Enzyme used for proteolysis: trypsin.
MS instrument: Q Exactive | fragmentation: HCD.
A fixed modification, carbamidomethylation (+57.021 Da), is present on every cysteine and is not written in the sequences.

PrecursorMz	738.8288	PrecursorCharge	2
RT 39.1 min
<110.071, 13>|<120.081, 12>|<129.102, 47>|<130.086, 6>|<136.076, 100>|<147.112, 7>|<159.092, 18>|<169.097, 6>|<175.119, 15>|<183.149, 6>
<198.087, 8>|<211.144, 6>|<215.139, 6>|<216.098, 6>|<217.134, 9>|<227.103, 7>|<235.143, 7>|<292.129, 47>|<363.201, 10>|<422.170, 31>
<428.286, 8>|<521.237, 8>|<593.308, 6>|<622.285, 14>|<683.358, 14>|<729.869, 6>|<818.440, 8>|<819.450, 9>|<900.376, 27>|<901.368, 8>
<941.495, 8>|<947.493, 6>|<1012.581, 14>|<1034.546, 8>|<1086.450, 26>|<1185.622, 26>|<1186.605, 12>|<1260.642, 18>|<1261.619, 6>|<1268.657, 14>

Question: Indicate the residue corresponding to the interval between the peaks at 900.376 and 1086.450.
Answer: Peak-to-peak difference 186.074; matches tryptophan (W), residue mass 186.079.

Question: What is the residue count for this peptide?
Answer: 12 residues long.

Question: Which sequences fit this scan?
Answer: AGYVWYDTVCDK - very strong

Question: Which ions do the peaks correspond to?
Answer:
147.112: y1
422.170: y3
521.237: y4
622.285: y5
900.376: y7
1086.450: y8
292.129: b3
129.102: y1-H2O
130.086: y1-NH3
136.076: immonium Y
159.092: immonium W